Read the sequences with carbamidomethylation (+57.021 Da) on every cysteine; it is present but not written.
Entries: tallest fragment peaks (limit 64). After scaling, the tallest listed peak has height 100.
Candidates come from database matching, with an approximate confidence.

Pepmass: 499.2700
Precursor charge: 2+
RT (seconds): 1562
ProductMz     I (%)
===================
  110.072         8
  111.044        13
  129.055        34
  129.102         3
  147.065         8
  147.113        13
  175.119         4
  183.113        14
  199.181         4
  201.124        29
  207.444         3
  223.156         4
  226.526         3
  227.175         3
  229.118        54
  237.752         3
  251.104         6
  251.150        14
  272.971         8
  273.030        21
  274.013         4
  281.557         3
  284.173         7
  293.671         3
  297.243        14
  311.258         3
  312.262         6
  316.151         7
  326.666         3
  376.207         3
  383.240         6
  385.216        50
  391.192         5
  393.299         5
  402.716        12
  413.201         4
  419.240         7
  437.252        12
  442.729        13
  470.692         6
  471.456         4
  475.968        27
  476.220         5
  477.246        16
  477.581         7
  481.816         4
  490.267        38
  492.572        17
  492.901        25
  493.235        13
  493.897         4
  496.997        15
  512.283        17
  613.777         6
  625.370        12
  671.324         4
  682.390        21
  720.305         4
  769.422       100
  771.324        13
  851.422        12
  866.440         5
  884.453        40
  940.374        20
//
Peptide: LDSGLEVHK - near certain, 99%
Modified residues: none
From protein: BTB/POZ domain-containing protein KCTD3 (KCTD3, Q9Y597)
Position in protein: 722-730
Explained peaks: H immonium = 110.072 | y1-H2O = 129.102 | y1 = 147.113 | a2 = 201.124 | b2 = 229.118 | y2 = 284.173 | b3 = 316.151 | y7-H2O²⁺ = 376.207 | y3 = 383.240 | y7²⁺ = 385.216 | y8²⁺ = 442.729 | precursor-H2O²⁺ = 490.267 | y4 = 512.283 | y5 = 625.370 | y6 = 682.390 | y7 = 769.422 | b8 = 851.422 | y8-H2O = 866.440 | y8 = 884.453

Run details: Species of origin: Homo sapiens. Fragmentation technique: HCD.